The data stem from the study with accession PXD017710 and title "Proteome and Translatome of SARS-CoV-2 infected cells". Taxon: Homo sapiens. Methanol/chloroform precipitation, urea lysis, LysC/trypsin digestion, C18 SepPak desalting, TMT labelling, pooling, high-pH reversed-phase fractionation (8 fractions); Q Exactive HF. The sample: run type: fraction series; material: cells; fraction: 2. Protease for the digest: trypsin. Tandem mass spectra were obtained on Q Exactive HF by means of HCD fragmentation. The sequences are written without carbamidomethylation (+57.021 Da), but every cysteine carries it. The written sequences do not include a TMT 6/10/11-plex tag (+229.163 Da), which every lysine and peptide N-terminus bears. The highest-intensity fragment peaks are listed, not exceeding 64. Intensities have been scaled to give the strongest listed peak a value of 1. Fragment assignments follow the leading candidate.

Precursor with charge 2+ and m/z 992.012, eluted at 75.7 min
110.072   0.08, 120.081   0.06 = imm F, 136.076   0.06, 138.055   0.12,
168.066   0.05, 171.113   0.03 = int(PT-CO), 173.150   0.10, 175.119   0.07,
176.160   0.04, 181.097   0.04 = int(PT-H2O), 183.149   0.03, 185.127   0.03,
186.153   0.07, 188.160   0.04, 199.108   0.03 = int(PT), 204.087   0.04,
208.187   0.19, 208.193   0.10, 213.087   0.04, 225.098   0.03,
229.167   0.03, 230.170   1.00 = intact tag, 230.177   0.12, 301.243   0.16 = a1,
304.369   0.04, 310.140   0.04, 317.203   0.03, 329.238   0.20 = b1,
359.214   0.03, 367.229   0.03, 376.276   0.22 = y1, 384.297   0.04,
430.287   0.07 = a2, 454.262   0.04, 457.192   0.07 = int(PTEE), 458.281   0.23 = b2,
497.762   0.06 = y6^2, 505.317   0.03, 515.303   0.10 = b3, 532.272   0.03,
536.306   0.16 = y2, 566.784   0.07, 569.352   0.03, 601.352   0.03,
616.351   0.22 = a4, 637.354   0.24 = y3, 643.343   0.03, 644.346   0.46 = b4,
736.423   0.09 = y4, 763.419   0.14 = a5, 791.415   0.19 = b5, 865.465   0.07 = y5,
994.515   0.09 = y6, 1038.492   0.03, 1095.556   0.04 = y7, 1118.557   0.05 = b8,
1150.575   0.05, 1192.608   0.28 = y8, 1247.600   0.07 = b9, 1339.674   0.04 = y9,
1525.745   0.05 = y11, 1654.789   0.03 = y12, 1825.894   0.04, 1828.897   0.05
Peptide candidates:
  VEGEFPTEEVTCK (0.99)
PTMs: only the fixed ones; Elemental formula: C81[13C]8H141N17[15N]2O29S; Theoretical neutral mass: 1982.0072 Da; Matched intensity: 71%; Backbone bonds with an ion: 12 of 12; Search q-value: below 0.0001; Protein match: Pseudouridylate synthase RPUSD2 (RPUSD2, Q8IZ73); Position in protein: 310-322; Taxon: Homo sapiens; Order taken from the database: none